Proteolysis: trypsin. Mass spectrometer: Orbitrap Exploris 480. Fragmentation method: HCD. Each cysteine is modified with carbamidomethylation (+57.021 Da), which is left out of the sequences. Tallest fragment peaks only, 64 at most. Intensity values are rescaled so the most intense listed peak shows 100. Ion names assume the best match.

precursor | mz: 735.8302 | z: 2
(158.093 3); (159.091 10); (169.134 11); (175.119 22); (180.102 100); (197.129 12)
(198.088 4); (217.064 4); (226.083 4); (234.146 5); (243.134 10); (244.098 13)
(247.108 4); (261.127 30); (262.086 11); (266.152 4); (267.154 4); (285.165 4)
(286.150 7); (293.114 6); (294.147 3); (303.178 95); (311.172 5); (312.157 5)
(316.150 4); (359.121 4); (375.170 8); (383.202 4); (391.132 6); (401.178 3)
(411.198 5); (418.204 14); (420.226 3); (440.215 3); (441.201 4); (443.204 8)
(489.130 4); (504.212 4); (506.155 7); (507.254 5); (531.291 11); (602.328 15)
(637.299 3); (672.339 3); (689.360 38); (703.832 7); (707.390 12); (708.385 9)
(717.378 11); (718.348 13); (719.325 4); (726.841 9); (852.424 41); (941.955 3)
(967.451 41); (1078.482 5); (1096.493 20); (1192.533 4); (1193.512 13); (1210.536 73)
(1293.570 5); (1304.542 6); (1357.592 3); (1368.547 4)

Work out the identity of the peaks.
175.119 [y1], 303.178 [y2], 418.204 [y3], 531.291 [y4], 602.328 [y5], 689.360 [y6], 852.424 [y7], 967.451 [y8], 1096.493 [y9], 1210.536 [y10], 261.127 [b2], 375.170 [b3], 504.212 [b4], 158.093 [y1-NH3], 285.165 [y2-H2O], 286.150 [y2-NH3], 401.178 [y3-NH3], 672.339 [y6-NH3], 1078.482 [y9-H2O], 1192.533 [y10-H2O], 1193.512 [y10-NH3], 1293.570 [y11-CH4SO], 197.129 [b2-CH4SO], 311.172 [b3-CH4SO], 440.215 [b4-CH4SO], 703.832 [precursor-CH4SO^2], 262.086 [internal-M(+15.99)N], 359.121 [internal-NED], 391.132 [internal-M(+15.99)NE], 506.155 [internal-M(+15.99)NED]

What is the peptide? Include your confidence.
IM(+15.99)NEDYSALDQR, probability 0.99

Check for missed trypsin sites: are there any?
It has none.

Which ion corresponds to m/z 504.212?
The peak at m/z 504.212 is assigned to b4, which represents the first 4 residues (IMNE), charge 1+.

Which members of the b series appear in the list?
b2, b3 and b4.